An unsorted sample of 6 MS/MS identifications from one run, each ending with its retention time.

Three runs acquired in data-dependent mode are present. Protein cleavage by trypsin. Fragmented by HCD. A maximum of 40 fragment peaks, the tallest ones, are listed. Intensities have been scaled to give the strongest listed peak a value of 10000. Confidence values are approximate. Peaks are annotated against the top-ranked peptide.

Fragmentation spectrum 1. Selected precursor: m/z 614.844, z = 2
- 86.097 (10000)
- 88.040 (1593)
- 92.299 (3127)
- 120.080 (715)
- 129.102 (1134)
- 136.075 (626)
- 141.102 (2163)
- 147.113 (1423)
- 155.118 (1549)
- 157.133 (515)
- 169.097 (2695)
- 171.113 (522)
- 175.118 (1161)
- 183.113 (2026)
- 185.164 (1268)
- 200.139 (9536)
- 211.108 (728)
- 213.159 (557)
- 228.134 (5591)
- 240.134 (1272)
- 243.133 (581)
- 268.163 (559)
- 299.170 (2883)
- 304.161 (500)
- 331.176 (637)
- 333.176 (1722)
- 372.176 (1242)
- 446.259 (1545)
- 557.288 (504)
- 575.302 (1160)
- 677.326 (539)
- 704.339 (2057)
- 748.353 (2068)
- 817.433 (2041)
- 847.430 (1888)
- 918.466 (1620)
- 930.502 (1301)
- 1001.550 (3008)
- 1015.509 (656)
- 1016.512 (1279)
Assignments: 147.113 [y1 +K]; 333.176 [y3 +GE]; 446.259 [y4 +L]; 575.302 [y5 +E]; 704.339 [y6 +E]; 817.433 [y7 +L]; 1001.550 [y9 +AL]; 228.134 [b2 +NL]; 299.170 [b3 +A]; 129.102 [y1-H2O]; 557.288 [y5-H2O]; 211.108 [b2-NH3]; 200.139 [a2]; 171.113 [int LG]; 243.133 [int LE]; 372.176 [int LEE]; 86.097 [imm L/I]
Ranked matches:
#1 NLALLEELGEK (confidence 99%)
Eluted at 27.6 min

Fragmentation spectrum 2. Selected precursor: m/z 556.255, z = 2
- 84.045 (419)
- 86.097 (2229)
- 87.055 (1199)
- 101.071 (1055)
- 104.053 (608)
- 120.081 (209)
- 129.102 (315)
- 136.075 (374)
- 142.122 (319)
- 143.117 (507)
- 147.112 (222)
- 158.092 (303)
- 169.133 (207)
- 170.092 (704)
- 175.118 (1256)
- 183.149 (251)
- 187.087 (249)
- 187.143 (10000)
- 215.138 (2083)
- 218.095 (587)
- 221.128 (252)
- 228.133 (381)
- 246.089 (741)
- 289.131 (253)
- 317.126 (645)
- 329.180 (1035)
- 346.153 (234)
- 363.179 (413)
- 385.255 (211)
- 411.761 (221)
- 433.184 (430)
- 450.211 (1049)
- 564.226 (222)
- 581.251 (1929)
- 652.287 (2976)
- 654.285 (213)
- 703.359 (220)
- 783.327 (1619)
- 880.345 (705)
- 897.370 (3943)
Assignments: 175.118 [y1 +R]; 363.179 [y3 +GM]; 450.211 [y4 +S]; 581.251 [y5 +M]; 652.287 [y6 +A]; 783.327 [y7 +M]; 897.370 [y8 +N]; 215.138 [b2 +TL]; 329.180 [b3 +N]; 158.092 [y1-NH3]; 289.131 [y2-NH3]; 346.153 [y3-NH3]; 433.184 [y4-NH3]; 564.226 [y5-NH3]; 880.345 [y8-NH3]; 187.143 [a2]; 218.095 [int NM-CO]; 228.133 [int LN]; 246.089 [int NM]; 317.126 [int NMA]; 86.097 [imm L/I]; 87.055 [imm N]; 104.053 [imm M]
Ranked matches:
#1 TLNMAMSGMR (confidence 99%)
Eluted at 19.8 min

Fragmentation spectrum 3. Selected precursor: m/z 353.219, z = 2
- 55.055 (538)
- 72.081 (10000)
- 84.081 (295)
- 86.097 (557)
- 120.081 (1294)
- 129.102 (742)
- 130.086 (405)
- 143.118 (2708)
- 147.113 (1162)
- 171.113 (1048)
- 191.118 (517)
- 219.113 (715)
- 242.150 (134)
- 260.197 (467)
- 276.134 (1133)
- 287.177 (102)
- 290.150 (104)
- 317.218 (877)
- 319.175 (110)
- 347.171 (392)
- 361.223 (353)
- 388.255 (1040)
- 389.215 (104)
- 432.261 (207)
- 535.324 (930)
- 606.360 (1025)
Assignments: 147.113 [y1 +K]; 260.197 [y2 +L]; 317.218 [y3 +G]; 388.255 [y4 +A]; 535.324 [y5 +F]; 606.360 [y6 +A]; 171.113 [b2 +VA]; 389.215 [b4 +FA]; 129.102 [y1-H2O]; 130.086 [y1-NH3]; 143.118 [a2]; 361.223 [a4]; 191.118 [int AF-CO]; 219.113 [int AF]; 242.150 [int AGL]; 276.134 [int FAG]; 290.150 [int AFA]; 347.171 [int AFAG]; 72.081 [imm V]; 84.081 [imm K-NH3]; 86.097 [imm L/I]; 120.081 [imm F]
Ranked matches:
#1 VAFAGLK (confidence 99%)
Eluted at 18.8 min

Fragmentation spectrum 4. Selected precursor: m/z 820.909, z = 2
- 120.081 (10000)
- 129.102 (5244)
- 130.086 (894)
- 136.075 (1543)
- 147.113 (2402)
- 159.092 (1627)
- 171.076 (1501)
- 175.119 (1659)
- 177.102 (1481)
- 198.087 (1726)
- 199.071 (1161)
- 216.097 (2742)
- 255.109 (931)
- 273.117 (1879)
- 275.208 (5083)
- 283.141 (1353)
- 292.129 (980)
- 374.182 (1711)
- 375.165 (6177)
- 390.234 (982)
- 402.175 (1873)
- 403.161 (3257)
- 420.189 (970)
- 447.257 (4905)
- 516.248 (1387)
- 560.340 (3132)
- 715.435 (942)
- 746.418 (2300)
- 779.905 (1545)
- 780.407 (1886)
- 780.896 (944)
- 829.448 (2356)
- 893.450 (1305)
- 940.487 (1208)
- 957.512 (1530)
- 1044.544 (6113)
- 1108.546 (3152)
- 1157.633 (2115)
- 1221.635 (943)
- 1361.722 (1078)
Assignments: 147.113 [y1 +K]; 275.208 [y2 +K]; 390.234 [y3 +D]; 447.257 [y4 +G]; 560.340 [y5 +I]; 746.418 [y6 +W]; 893.450 [y7 +M[Oxidation]]; 1108.546 [y9 +SQ]; 1221.635 [y10 +L]; 216.097 [b2 +QS]; 273.117 [b3 +G]; 420.189 [b4 +F]; 129.102 [y1-H2O]; 130.086 [y1-NH3]; 957.512 [y8-CH4SO]; 1044.544 [y9-CH4SO]; 1157.633 [y10-CH4SO]; 1361.722 [y12-CH4SO]; 198.087 [b2-H2O]; 199.071 [b2-NH3]; 255.109 [b3-H2O]; 402.175 [b4-H2O]; 403.161 [b4-NH3]; 516.248 [b5-NH3]; 292.129 [int SGF]; 120.081 [imm F]; 159.092 [imm W]
Ranked matches:
#1 QSGFLSQM[Oxidation]WIGDKK (confidence 99%)
Eluted at 22.5 min

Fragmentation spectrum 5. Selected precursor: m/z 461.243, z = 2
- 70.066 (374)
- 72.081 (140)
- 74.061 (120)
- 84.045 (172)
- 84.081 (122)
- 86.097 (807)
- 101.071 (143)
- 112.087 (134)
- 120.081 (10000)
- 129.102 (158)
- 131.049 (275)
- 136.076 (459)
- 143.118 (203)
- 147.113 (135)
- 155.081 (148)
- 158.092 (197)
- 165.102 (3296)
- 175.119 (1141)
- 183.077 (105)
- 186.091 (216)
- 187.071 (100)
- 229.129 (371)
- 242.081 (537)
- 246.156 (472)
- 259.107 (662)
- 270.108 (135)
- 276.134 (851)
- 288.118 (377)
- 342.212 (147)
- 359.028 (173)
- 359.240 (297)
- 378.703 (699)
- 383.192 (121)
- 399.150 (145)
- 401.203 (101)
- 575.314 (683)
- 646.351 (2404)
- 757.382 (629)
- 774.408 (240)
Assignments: 175.119 [y1 +R]; 246.156 [y2 +A]; 359.240 [y3 +L]; 575.314 [y5 +DT]; 646.351 [y6 +A]; 774.408 [y7 +Q]; 276.134 [b2 +FQ]; 158.092 [y1-NH3]; 229.129 [y2-NH3]; 342.212 [y3-NH3]; 757.382 [y7-NH3]; 378.703 [y7-H2O^2+]; 259.107 [b2-NH3]; 187.071 [int AD]; 270.108 [int ADT-H2O]; 288.118 [int ADT]; 401.203 [int ADTL]; 74.061 [imm T]; 84.045 [imm Q-NH3]; 86.097 [imm L/I]; 101.071 [imm Q]; 112.087 [imm R-NH3]; 120.081 [imm F]
Ranked matches:
#1 FQADTLAR (confidence 99%)
Eluted at 16.0 min

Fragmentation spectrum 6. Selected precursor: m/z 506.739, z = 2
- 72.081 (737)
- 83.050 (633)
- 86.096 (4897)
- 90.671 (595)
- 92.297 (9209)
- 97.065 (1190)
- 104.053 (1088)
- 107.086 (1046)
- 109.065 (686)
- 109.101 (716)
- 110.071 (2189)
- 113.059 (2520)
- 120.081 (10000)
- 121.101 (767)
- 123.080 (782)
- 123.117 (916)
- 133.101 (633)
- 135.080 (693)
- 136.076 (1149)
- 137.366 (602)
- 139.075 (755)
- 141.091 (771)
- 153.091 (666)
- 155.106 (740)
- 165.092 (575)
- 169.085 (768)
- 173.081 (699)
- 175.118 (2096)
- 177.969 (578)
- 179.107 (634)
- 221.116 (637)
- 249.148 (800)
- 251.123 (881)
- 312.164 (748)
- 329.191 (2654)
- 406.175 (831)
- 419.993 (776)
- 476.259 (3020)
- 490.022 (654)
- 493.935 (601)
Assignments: 175.118 [y1 +R]; 329.191 [y3 +GP]; 476.259 [y4 +F]; 406.175 [b3 +[Gln->pyro-Glu]-QFF]; 312.164 [y3-NH3]; 104.053 [imm M]; 120.081 [imm F]
Ranked matches:
#1 [Gln->pyro-Glu]-QFFMFGPR (confidence 95%)
Eluted at 33.5 min